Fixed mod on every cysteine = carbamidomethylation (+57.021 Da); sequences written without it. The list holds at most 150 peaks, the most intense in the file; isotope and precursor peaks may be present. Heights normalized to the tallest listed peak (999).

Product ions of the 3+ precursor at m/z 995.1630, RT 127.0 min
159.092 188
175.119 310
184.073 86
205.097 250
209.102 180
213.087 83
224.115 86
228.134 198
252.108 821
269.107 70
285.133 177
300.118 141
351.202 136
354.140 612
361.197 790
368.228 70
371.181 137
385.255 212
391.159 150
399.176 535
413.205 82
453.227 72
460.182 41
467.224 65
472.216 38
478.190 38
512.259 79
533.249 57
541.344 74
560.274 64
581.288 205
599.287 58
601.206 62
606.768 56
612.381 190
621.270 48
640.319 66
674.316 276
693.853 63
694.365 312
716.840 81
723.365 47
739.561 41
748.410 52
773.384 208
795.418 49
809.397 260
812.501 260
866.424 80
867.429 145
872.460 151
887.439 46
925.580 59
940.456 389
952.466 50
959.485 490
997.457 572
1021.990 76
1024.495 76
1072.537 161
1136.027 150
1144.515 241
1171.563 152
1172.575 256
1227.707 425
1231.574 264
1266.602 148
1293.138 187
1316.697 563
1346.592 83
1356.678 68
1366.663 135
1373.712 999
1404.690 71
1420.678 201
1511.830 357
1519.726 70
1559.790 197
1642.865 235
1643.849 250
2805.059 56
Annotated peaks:
175.119 → y1
385.255 → y3
541.344 → y5
612.381 → y6
812.501 → y8
925.580 → y9
1227.707 → y12
1511.830 → y14
1642.865 → y15
285.133 → b2
368.228 → y3-NH3
Matches: {"HFLQACPDCLVMHFSNTITVAGVPIR": 0.90}
Calculated monoisotopic mass: 2982.4667 Da
Precursor error: +0.2 ppm
Protein match: Saxitoxin and tetrodotoxin-binding protein 1 (LOC106611802, A0A1S3SU51)
Residues: 127-152
Neutral mass: 2982.467 Da
Specificity: one end was not made by the enzyme

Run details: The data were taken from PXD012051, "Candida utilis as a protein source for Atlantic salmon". Source species: Salmo salar. Sample details: material: blood plasma. Proteolysis: trypsin. Acquisition instrument: Q Exactive.